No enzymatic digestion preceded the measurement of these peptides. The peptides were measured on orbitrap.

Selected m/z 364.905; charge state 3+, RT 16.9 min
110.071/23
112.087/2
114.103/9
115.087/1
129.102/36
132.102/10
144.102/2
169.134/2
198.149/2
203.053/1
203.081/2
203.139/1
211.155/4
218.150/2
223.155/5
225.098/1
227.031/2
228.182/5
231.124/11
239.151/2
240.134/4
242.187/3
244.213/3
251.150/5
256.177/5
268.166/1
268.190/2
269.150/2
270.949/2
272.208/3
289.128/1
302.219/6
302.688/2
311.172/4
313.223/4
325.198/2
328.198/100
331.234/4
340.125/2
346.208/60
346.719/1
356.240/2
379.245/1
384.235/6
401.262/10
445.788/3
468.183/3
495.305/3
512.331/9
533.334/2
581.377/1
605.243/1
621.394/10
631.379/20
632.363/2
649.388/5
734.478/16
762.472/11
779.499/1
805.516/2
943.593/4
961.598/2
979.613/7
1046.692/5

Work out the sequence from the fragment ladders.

The precursor, m/z 364.905 with charge state 3+, has neutral mass 1091.693 Da.

y ions in order from the C-terminus, measured from water plus a proton (19.018):
y1 132.102: +113.084 = L/I
y2 203.139: +71.037 = A
y3 331.234: +128.095 = K
y5 581.377: +250.143 = maybe H + L/I; order not shown
Remaining mass between the last y ion and MH+: 511.32 = residues left unassigned

b ladder from the N-terminus, baseline proton = 1.007:
b2 256.177: +255.170 = maybe R + V; order not shown
b3 384.235: +128.058 = Q
b4 512.331: +128.096 = K
b5 649.388: +137.057 = H
b6 762.472: +113.084 = L/I
b8 961.598: +199.126 = maybe A + K; order not shown
From the end of the b ladder to the whole peptide (MH+, less water): 113.09 = L/I

Together the steps give (255.170 Da)QKHLKAL, with each open stretch written as its mass. L stands for leucine or isoleucine, which have the same mass.

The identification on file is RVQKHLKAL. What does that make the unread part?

RV weighs 255.170, for the gap of 255.170.
Whole peptide: calculated 1091.693 Da, measured 1091.693.

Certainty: secure, 99%
Peak assignments:
132.102 → y1
203.139 → y2
331.234 → y3
581.377 → y5
256.177 → b2
384.235 → b3
512.331 → b4
649.388 → b5
325.198 → b5(2+)
762.472 → b6
445.788 → b7(2+)
961.598 → b8
313.223 → y3-H2O
239.151 → b2-NH3
495.305 → b4-NH3
631.379 → b5-H2O
632.363 → b5-NH3
943.593 → b8-H2O
228.182 → a2
356.240 → a3
621.394 → a5
734.478 → a6
379.245 → internal KHL
110.071 → imm H
112.087 → imm R-NH3